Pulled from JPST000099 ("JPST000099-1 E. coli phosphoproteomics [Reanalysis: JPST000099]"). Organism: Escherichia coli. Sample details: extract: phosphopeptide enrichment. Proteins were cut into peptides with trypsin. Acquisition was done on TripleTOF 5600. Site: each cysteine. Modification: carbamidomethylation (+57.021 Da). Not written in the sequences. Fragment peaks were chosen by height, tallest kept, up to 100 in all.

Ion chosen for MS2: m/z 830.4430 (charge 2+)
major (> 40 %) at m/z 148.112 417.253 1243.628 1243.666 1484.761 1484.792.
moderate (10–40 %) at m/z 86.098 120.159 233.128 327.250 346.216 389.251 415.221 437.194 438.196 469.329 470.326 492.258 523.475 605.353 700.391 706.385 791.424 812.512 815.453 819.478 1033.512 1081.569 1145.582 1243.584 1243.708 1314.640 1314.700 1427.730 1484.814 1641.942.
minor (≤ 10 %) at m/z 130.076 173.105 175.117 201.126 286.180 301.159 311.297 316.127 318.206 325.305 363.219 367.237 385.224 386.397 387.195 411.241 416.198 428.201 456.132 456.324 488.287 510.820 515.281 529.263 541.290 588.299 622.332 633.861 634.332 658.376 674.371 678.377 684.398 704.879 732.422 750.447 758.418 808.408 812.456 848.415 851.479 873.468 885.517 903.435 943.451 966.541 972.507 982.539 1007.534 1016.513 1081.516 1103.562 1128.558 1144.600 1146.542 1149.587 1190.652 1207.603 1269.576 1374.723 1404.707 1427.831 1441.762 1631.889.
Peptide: (me2)-FGLAPLGCGWVIWR (probable, 90%)
PTMs: dimethylation on the N-terminus; Chemical formula: C81H118N20O16S; Calculated mass: 1658.8755 Da; Error: -2.5 ppm; Bonds covered: 7 of 13; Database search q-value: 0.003; Residues the ladder does not order: P5-L6, C8-W13
Peak assignments:
  86.098 immonium L/I
  148.112 a1
  175.117 y1
  233.128 b2
  346.216 b3
  417.253 b4
  428.201 int(PLGC)
  622.332 y10(2+)
  684.398 b7
  1033.512 y8
  1243.628 y10
  1314.700 y11
  1484.792 y13